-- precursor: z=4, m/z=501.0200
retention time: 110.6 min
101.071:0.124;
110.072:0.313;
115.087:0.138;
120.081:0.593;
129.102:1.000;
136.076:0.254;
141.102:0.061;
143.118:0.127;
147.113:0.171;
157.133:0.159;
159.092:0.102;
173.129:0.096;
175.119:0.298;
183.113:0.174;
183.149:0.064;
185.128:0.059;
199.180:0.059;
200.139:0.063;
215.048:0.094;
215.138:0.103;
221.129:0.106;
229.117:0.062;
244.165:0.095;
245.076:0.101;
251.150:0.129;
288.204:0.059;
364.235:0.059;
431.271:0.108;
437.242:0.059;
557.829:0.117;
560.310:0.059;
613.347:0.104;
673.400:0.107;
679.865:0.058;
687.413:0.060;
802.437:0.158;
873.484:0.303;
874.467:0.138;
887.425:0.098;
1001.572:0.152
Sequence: AC[+57.0215]QVALDEIKAEIEKQR (prob. 90%)
Formula: C84H145N25O29S
Calculated mass: 2000.0361 Da
Matched intensity: 27%
Bond coverage: 9 of 16
From protein: Brefeldin A-inhibited guanine nucleotide-exchange protein 2 (ARFGEF2, Q9Y6D5)
Protein's organism: Homo sapiens
Measured neutral mass: 2000.051 Da
Peaks accounted for: 101.071 is imm Q, 175.119 is y1, 431.271 is y3, 437.242 is y7(2+), 557.829 is y9(2+), 560.310 is y4, 613.347 is y10-18(2+), 673.400 is y5, 679.865 is y11(2+), 802.437 is y6, 873.484 is y7, 1001.572 is y8

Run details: Species of origin: Homo sapiens. The sample: material: primary fibroblasts; treatment: interleukin 1-beta; extract: cytoplasmic fraction; method: Q Exactive, data-dependent, label-free. Proteolysis: trypsin. The experiment used HCD for fragmentation.